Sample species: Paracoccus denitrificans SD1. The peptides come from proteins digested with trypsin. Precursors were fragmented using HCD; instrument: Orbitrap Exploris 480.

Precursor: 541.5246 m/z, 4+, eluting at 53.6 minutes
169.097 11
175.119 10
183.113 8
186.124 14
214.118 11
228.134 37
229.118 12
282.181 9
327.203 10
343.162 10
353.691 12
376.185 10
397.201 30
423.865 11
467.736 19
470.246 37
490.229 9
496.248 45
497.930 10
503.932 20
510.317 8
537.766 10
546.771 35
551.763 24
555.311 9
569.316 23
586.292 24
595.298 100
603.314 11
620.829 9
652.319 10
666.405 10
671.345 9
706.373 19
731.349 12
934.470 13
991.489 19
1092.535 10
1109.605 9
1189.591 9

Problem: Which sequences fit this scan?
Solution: INVEFVSANPTGPMHVGHTR
Confidence in the match: very high, 99%

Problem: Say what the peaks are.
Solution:
- y1+, 175.12
- y4+, 470.25
- y5+, 569.32
- y6+, 706.37
- y6++, 353.69
- y8+, 934.47
- y8++, 467.74
- y9+, 991.49
- y9++, 496.25
- y10+, 1092.54
- y10++, 546.77
- y11+, 1189.59
- y11++, 595.30
- y11+++, 397.20
- y12++, 652.32
- y14++, 731.35
- b2+, 228.13
- b3+, 327.20
- b5+, 603.31
- y10-H2O++, 537.77
- b5-NH3+, 586.29
- internal NV-CO, 186.12
- internal NV, 214.12
- internal VE, 229.12
- internal NVE, 343.16
- internal VEF, 376.19
- internal NVEF, 490.23